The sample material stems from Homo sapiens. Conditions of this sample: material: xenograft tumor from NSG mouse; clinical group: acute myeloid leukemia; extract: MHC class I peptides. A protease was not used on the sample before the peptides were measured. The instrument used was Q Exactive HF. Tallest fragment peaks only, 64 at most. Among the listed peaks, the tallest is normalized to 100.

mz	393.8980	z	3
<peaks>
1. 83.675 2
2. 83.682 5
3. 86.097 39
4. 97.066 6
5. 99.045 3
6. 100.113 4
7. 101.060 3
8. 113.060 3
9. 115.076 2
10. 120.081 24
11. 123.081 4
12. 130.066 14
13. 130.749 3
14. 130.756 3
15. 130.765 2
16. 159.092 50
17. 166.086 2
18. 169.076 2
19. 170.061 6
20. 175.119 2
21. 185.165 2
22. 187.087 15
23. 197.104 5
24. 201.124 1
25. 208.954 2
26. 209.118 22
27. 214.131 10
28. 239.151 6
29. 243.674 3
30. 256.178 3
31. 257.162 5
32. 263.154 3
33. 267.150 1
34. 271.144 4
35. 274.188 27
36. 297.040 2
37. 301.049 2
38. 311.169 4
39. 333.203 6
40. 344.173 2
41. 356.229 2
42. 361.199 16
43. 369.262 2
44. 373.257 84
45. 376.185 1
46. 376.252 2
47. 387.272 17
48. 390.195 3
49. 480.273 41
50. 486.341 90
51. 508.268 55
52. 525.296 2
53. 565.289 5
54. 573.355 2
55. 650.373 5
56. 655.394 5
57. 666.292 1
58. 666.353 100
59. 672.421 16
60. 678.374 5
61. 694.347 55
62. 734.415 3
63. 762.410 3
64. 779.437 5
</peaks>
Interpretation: GRFFWIVRV, probability 99%
Mods: none; Formula: C59H86N16O10; Calculated monoisotopic mass: 1178.6713 Da; Precursor mass error: +0.8 ppm; Backbone bonds with an ion: 6 of 8; From protein: BRI3-binding protein (BRI3BP, Q8WY22); Location: 155-163; Organism: Homo sapiens
Peak identities:
274.188  y2
373.257  y3
486.341  y4
243.674  y4++
672.421  y5
214.131  b2
361.199  b3
508.268  b4
694.347  b5
256.178  y2-H2O
257.162  y2-NH3
356.229  y3-NH3
655.394  y5-NH3
197.104  b2-NH3
344.173  b3-NH3
333.203  a3
480.273  a4
666.353  a5
369.262  int IVR
86.097  imm(L/I)
120.081  imm(F)
159.092  imm(W)